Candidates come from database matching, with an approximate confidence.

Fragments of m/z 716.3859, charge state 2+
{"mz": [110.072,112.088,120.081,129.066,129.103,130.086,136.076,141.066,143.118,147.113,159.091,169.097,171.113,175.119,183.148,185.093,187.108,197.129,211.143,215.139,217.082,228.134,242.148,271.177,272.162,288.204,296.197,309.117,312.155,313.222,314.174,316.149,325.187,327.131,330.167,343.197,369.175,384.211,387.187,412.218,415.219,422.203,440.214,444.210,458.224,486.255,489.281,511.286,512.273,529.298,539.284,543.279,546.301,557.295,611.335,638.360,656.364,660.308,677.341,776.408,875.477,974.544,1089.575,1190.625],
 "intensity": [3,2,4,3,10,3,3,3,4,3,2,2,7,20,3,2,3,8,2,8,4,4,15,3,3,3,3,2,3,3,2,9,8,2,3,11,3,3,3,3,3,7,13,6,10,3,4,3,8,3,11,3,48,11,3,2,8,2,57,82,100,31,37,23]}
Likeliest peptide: AGLTDVVVMGSNLR
Confidence: almost certain
Modifications: none
Elemental formula: C60H106N18O20S
Calculated mass: 1430.7551 Da
Intensity explained: 85%
Cleavages seen: 11 of 13
Neutral mass: 1430.757 Da
Matched peaks: y8 = 875.48 | y7 = 776.41 | y6 = 677.34 | y5 = 546.30 | y10 = 1089.58 | y9 = 974.54 | y11 = 1190.63 | y1 = 175.12 | b3 = 242.15 | b5-H2O = 440.21 | b6-H2O = 539.28 | b4 = 343.20 | b6 = 557.30 | b5 = 458.22 | int(TDV) = 316.15 | b4-H2O = 325.19 | b7 = 656.36 | int(LT) = 215.14 | int(LT-H2O) = 197.13 | int(GL) = 171.11 | int(GL-CO) = 143.12 | int(NL) = 228.13 | y4 = 489.28 | int(TD) = 217.08 | int(TDVV) = 415.22 | int(GLT) = 272.16 | int(LTD-H2O) = 312.16 | a6 = 529.30 | y2 = 288.20 | int(LTD) = 330.17 | b2 = 129.07 | int(GLTD) = 387.19 | y2-NH3 = 271.18 | y6-NH3 = 660.31 | imm. R-NH3 = 112.09 | int(DVV) = 314.17 | b7-H2O = 638.36

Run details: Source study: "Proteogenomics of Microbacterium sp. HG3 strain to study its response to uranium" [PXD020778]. Source species: Microbacterium sp. Sample conditions: strain: HG3. The peptides come from proteins digested with trypsin. The measurements were made on Q Exactive HF.